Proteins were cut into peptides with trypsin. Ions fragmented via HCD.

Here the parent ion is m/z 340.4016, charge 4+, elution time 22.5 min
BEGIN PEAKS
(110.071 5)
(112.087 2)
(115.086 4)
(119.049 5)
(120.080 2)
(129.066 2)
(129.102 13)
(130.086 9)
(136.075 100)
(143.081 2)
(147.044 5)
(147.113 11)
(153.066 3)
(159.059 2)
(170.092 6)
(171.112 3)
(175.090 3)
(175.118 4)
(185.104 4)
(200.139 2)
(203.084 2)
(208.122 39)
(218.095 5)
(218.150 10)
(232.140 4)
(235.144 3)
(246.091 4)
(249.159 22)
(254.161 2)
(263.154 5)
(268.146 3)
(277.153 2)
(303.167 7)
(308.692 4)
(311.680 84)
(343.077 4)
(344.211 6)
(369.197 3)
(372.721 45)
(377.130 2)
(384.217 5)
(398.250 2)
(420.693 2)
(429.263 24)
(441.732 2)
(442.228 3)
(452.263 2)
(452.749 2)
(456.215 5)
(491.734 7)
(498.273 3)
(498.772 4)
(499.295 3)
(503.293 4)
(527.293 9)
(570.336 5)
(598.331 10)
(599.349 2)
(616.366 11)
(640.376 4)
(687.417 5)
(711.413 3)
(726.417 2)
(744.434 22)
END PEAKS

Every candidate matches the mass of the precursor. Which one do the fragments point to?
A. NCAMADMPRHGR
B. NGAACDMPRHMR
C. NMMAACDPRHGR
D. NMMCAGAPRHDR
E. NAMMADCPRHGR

C, that is, NMMAACDPRHGR.

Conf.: very strong, 99%
Fragment assignments:
175.118	y1
232.140	y2
369.197	y3
185.104	y3++
263.154	y4++
311.680	y5++
208.122	y5+++
420.693	y7++
456.215	y8++
491.734	y9++
246.091	b2
377.130	b3
303.167	y5-NH3++
218.095	a2
110.071	imm(H)
112.087	imm(R-NH3)